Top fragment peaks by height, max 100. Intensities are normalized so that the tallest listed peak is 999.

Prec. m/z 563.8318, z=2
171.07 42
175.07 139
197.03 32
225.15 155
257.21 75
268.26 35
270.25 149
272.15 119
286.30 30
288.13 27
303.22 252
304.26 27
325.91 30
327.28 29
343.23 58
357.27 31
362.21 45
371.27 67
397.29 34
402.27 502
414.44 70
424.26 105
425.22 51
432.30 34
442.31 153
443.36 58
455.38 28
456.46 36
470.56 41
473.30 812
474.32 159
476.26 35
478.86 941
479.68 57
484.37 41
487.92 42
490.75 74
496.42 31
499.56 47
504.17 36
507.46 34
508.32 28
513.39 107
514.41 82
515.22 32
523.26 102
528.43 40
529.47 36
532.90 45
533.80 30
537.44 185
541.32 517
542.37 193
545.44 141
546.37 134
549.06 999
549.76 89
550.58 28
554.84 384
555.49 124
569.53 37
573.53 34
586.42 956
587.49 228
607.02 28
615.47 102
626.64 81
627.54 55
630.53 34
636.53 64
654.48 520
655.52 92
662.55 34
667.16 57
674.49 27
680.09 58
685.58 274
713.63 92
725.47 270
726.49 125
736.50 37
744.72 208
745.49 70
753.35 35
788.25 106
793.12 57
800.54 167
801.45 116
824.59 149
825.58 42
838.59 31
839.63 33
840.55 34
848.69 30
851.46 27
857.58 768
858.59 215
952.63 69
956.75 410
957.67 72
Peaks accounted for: 175.07 y1 +R, 303.22 y2 +Q, 402.27 y3 +V, 473.30 y4 +A, 586.42 y5 +I, 685.58 y6 +V, 800.54 y7 +D, 857.58 y8 +G, 956.75 y9 +V, 478.86 y9++, 270.25 b3 +VAV, 327.28 b4 +G, 442.31 b5 +D, 541.32 b6 +V, 654.48 b7 +I, 725.47 b8 +A, 824.59 b9 +V, 952.63 b10 +Q, 455.38 y4-H2O, 839.63 y8-H2O, 840.55 y8-NH3, 424.26 b5-H2O, 523.26 b6-H2O, 636.53 b7-H2O, 513.39 a6, 554.84 precursor-H2O++, 443.36 b5 iso1, 474.32 y4 iso1, 542.37 b6 iso1, 587.49 y5 iso1, 655.52 b7 iso1, 726.49 b8 iso1, 825.58 b9 iso1, 858.59 y8 iso1, 957.67 y9 iso1
Call: VAVGDVIAVQR
Estimated confidence: secure, 99%
Other possibilities: n/a
Modified residues: none
Molecular formula: C49H87N15O15
Precursor error: -1.4 ppm
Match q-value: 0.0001
Organism: Trypanosoma brucei
Stretches of unproven order: V1-A2

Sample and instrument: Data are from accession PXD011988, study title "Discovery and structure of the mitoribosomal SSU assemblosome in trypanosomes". Material from Trypanosoma brucei brucei TREU927 was analysed. Experimental condition: strain: TREU927; material: affinity-purified mitoribosomal small subunit assembly intermediate. Proteolysis: trypsin. Tandem mass spectra were obtained on LTQ Orbitrap Elite. Fragments were measured at unit resolution, so match them within 0.5 m/z.